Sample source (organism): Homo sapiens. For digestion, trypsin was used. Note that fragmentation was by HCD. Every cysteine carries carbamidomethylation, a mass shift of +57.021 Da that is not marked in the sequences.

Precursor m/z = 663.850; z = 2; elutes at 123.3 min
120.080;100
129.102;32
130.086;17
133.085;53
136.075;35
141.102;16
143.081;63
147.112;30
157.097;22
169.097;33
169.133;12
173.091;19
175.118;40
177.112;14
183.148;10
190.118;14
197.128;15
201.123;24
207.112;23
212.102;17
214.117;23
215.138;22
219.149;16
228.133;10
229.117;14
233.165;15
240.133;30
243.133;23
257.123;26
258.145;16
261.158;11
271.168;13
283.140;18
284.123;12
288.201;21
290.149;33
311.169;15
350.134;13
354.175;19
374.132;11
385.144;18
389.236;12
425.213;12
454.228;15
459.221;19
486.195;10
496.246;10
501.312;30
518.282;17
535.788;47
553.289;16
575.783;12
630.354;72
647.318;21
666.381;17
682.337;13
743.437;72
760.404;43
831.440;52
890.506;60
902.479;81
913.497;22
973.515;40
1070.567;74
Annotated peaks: 147.112 (y1 +K); 389.236 (y3 +LE); 518.282 (y4 +E); 647.318 (y5 +E); 760.404 (y6 +L); 831.440 (y7 +A); 902.479 (y8 +A); 973.515 (y9 +A); 1070.567 (y10 +P); 535.788 (y10++); 143.081 (b1 +(carb)-V); 257.123 (b2 +N); 354.175 (b3 +P); 425.213 (b4 +A); 496.246 (b5 +A); 129.102 (y1-H2O); 130.086 (y1-NH3); 258.145 (y2-H2O); 214.117 (int. AAA); 240.133 (int. PAA); 283.140 (int. NPA); 311.169 (int. PAAA)
Likeliest peptide: (carb)-VNPAAALEELEK
Assignment confidence: good, 90%
Runners-up: none
Mods: carbamylation on the N-terminus
Monoisotopic mass: 1325.6827 Da
Intensity explained: 40%
Protein match: U3 small nucleolar RNA-associated protein 14 homolog A (UTP14A, Q9BVJ6)
Organism: Homo sapiens
Precursor neutral mass: 1325.685 Da
Order not shown by the fragments: L10-E11